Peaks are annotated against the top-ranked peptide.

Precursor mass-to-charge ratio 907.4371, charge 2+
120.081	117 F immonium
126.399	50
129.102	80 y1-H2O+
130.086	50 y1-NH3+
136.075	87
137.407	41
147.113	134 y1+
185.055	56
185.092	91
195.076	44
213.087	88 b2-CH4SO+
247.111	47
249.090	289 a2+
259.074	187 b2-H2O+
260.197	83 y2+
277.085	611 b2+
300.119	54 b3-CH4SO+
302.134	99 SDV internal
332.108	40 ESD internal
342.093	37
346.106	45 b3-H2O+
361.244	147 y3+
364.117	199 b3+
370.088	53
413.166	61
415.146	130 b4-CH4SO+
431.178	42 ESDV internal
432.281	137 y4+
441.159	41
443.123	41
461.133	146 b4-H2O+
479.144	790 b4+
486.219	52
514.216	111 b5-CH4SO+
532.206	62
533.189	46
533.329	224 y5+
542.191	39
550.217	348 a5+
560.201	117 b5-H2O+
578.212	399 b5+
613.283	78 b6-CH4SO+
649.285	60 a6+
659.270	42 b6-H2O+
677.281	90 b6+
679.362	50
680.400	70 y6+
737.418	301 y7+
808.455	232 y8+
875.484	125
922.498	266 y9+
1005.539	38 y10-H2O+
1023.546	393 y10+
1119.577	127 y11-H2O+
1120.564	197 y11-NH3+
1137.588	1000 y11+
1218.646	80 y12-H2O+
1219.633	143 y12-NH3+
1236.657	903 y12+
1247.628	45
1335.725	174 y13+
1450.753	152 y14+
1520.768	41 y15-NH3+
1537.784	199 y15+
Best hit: M[+15.9949]ESDVVNTNAGFTATLK, probability 99%
Modified residues: oxidation on M1
Elemental formula: C76H124N20O29S
Precursor error: +1.8 ppm
Intensity explained: 90%
Protein match: Sucrase-isomaltase, intestinal (Mgam, A0A571BF69)
Protein positions: 114-130
Organism: Mus musculus
Precursor neutral mass: 1812.860 Da

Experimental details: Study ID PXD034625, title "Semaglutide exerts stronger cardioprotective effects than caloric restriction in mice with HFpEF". The sample material stems from Mus musculus. Experimental condition: material: blood plasma. Proteolysis: trypsin. Note that fragmentation was by HCD.